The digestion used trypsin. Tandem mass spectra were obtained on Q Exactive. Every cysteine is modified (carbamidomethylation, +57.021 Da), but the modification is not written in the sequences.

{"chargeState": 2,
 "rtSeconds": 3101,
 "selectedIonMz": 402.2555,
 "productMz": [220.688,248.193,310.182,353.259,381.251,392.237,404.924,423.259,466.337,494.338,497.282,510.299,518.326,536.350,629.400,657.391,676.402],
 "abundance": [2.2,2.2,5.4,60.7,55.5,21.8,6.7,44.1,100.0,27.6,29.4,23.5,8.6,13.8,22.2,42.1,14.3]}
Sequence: APVIIYK
ID confidence: high
Mods: none | Elemental formula: C40H66N8O9 | Mass error: +1.5 ppm | Matched intensity: 52% | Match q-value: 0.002
Labelled peaks:
mz,ion
310.182,y2
353.259,a4
381.251,b4
423.259,y3
494.338,b5
536.350,y4
657.391,b6